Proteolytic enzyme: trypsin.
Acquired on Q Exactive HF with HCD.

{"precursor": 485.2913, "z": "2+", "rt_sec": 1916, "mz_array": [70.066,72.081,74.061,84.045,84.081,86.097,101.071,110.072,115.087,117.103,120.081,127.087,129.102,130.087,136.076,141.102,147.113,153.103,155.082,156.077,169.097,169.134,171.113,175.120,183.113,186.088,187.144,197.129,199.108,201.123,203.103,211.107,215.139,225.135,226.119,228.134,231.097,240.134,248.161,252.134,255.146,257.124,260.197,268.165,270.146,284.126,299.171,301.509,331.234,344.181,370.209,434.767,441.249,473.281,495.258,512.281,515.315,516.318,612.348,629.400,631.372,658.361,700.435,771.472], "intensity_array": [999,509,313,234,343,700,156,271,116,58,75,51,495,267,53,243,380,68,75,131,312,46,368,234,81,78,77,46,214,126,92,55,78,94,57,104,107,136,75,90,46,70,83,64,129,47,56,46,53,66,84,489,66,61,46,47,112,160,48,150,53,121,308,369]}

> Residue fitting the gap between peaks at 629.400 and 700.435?
gap=71.035; residue=alanine (A); residue mass=71.037

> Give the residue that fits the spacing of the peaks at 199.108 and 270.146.
The gap comes to 71.038. The residue that fits is alanine (A), residue mass 71.037.

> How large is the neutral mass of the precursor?
With 1.00728 as the proton mass, (m/z − 1.00728) × 2 = 968.568 Da.

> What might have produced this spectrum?
TPAALNAAIK
Est. probability: 99%

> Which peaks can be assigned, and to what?
m/z 147.113: y_1 +K
m/z 260.197: y_2 +I
m/z 331.234: y_3 +A
m/z 516.318: y_5 +NA
m/z 629.400: y_6 +L
m/z 700.435: y_7 +A
m/z 771.472: y_8 +A
m/z 434.767: y_9^2+ +P
m/z 199.108: b_2 +TP
m/z 270.146: b_3 +A
m/z 129.102: y_1-H2O
m/z 130.087: y_1-NH3
m/z 252.134: b_3-H2O
m/z 74.061: a_1
m/z 171.113: a_2
m/z 141.102: internal PA-CO
m/z 169.097: internal PA
m/z 186.088: internal NA
m/z 228.134: internal LN
m/z 240.134: internal PAA
m/z 257.124: internal NAA
m/z 299.171: internal ALN
m/z 370.209: internal AALN
m/z 70.066: imm. P
m/z 84.081: imm. K-NH3
m/z 86.097: imm. L/I

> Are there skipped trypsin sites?
None.

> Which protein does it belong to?
Glycosyltransferase family 2 protein (OGH68_13860, A0ABY6I9D7), residues 73 to 82.